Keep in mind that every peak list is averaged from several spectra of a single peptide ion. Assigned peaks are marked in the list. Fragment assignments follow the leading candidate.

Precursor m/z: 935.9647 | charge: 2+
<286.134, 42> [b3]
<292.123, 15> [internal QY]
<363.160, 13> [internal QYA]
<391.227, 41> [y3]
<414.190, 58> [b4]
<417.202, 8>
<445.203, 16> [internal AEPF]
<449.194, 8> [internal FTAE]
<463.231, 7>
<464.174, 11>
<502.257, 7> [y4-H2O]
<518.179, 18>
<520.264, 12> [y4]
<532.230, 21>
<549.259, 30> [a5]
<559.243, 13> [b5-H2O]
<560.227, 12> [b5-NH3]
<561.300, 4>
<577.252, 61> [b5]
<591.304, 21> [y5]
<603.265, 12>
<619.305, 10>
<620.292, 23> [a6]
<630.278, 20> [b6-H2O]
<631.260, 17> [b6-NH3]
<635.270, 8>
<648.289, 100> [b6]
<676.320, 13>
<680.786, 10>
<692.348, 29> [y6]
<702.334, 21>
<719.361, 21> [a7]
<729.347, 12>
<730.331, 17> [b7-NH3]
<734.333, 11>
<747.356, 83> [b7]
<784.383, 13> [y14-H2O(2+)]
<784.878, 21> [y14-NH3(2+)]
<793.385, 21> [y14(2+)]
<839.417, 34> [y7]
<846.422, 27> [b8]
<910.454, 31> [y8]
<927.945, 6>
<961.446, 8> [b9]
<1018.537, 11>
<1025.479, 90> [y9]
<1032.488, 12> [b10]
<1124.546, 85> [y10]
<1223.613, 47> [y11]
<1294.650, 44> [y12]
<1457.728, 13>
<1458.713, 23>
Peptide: DGIQYAVVDAFTAEPFK, 99%
PTMs: none
Calculated monoisotopic mass: 1869.9149 Da
Intensity explained: 83%
Residues whose order the peaks leave open: D1-I3, P15-K17

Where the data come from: The sample analysed here came from Zea mays. Fragmentation technique: CID.